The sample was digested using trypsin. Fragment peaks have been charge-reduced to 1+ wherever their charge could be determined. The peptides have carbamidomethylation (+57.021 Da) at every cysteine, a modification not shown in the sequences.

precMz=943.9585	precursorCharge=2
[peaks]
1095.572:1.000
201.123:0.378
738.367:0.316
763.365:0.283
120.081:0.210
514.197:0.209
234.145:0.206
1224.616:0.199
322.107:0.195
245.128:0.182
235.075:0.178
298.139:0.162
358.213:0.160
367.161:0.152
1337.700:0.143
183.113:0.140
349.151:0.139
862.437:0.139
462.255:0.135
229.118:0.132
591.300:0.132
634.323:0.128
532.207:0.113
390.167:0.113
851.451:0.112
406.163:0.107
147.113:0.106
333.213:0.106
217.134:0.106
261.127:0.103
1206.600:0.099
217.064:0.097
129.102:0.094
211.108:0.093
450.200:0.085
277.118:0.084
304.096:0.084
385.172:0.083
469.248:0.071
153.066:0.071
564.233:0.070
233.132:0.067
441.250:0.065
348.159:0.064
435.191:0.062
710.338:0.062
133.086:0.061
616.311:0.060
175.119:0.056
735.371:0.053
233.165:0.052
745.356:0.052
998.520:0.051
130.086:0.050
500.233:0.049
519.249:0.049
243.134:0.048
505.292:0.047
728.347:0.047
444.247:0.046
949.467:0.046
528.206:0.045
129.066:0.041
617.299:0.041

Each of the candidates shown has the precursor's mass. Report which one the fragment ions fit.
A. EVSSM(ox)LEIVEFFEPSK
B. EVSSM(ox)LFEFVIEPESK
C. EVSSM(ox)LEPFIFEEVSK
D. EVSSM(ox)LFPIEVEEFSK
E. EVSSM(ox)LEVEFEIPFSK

EVSSM(ox)LEPFIFEEVSK, labeled C. Totals of matched b and y ions: 6 for A, 5 for B, 12 for C, 6 for D and 6 for E.

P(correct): 99%
Fragment ions: y1 147.113, y2 234.145, y3 333.213, y4 462.255, y5 591.300, y6 738.367, y7 851.451, y8 998.520, y9 1095.572, y10 1224.616, y11 1337.700, b2 229.118, y1-H2O 129.102, y1-NH3 130.086, y4-H2O 444.247, y10-H2O 1206.600, b2-H2O 211.108, b3-H2O 298.139, b4-H2O 385.172, b5-H2O 532.207, b7-CH4SO 728.347, a2 201.123, int(SM(ox)-H2O) 217.064, int(PF-CO) 217.134, int(M(ox)L-CO) 233.132, int(SM(ox)) 235.075, int(LE) 243.134, int(PF) 245.128, int(M(ox)L) 261.127, int(FE) 277.118, int(SSM(ox)-H2O) 304.096, int(SSM(ox)) 322.107, int(SM(ox)L) 348.159, int(PFI) 358.213, int(M(ox)LE) 390.167, int(FEE) 406.163, int(SSM(ox)L) 435.191, int(IFEE) 519.249, int(PFIFE) 634.323, int(PFIFEE) 763.365, immonium F 120.081